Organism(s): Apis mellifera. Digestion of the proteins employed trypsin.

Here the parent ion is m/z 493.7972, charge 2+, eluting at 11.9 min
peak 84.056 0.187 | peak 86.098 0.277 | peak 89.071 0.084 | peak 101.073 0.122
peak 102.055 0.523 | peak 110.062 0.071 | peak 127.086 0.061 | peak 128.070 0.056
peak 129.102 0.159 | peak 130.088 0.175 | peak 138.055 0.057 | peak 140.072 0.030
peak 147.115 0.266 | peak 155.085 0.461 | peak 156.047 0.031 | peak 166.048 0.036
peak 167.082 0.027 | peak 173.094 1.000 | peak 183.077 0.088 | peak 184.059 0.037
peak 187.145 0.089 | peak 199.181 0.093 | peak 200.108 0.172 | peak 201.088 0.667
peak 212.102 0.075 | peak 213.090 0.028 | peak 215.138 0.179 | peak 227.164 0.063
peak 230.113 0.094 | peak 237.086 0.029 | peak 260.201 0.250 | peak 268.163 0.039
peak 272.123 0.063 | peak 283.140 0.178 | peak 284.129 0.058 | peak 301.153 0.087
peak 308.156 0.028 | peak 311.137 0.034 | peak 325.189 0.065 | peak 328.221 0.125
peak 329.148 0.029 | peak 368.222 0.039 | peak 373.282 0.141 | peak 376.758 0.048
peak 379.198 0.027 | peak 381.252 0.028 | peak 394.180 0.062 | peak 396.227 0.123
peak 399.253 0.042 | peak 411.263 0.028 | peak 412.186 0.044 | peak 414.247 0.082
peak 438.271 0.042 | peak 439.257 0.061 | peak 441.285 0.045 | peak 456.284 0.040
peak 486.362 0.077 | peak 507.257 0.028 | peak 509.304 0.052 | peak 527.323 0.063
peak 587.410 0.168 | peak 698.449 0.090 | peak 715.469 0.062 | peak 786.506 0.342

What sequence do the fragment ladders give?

The uncharged mass of the precursor at m/z 493.7972 (2+) is 985.580 Da.

The y series goes from the C-terminus, and its starting value is water plus a proton (19.018):
y1 147.115: +128.097 = K
y2 260.201: +113.086 = L/I
y3 373.282: +113.081 = L/I
y4 486.362: +113.080 = L/I
y5 587.410: +101.048 = T
y6 715.469: +128.059 = Q
y7 786.506: +71.037 = A
Beyond the last y ion, up to the whole peptide (MH+): 200.08 = possibly A + E, or C + P (order not shown)

From a start of one proton (1.007), the b ions read from the N-terminal end:
b2 201.088: +200.081 = possibly A + E, or C + P (order not shown)
b3 272.123: +71.035 = A

The steps fix {200.081}AQTLLLK, where a mass stands for residues that they leave open. Each L may be isoleucine.

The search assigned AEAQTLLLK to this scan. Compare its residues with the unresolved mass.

200.081 = AE (calculated 200.080)
The peptide's calculated mass is 985.581 Da.

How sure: 99%
What each peak is:
- 86.098: imm(L/I)
- 101.073: imm(Q)
- 102.055: imm(E)
- 129.102: y1-H2O
- 130.088: y1-NH3
- 147.115: y1
- 173.094: a2
- 183.077: b2-H2O
- 187.145: int. TL-CO
- 201.088: b2
- 212.102: int. QT-H2O
- 215.138: int. TL
- 230.113: int. QT
- 260.201: y2
- 272.123: b3
- 283.140: int. AQT-H2O
- 301.153: int. AQT
- 311.137: int. EAQ-H2O
- 328.221: int. TLL
- 329.148: int. EAQ
- 373.282: y3
- 456.284: int. QTLL
- 486.362: y4
- 587.410: y5
- 698.449: y6-NH3
- 715.469: y6
- 786.506: y7